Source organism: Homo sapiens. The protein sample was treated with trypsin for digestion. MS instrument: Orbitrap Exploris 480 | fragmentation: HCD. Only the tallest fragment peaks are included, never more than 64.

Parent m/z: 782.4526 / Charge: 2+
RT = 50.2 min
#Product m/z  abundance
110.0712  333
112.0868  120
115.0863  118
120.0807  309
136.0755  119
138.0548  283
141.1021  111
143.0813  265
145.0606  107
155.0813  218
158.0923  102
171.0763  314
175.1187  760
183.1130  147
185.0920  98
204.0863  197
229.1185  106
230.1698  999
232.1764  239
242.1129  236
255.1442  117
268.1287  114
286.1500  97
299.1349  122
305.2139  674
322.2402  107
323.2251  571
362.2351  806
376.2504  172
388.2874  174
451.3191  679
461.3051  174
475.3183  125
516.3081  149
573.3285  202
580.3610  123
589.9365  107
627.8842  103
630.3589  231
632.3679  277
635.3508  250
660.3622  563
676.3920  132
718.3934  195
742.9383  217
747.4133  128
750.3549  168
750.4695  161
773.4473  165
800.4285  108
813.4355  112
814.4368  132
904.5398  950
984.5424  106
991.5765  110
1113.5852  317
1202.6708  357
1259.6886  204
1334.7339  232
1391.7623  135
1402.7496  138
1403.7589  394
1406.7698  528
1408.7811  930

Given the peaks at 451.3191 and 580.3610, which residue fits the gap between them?
The step is 129.0419; glutamine (Q) with deamidation has residue mass 129.0426 and matches it.

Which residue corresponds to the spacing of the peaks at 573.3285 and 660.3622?
Peak-to-peak difference 87.0337; matches serine (S), residue mass 87.0320.

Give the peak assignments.
242.1129 [int(GSP)], 299.1349 [int(PGGS)], 305.2139 [whole tag], 362.2351 [b1], 451.3191 [y1], 516.3081 [b3], 573.3285 [b4], 580.3610 [y2], 632.3679 [a5], 660.3622 [b5], 750.4695 [y4], 773.4473 [p-H2O^2+], 814.4368 [b7], 904.5398 [y6], 984.5424 [b9], 991.5765 [y7], 1113.5852 [b10], 1202.6708 [y10]

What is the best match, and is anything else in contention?
[TMTpro]-GPGGSPGGLQ[Deamidated]K[TMTpro]
Est. probability: 0.99

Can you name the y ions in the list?
y1, y2, y4, y6, y7 and y10.

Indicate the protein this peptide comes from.
Protein phosphatase 1 regulatory subunit 14A (PPP1R14A, Q96A00), residues 22 to 32.

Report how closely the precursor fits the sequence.
The m/z calculates to 782.4530, so the error is -0.5 ppm.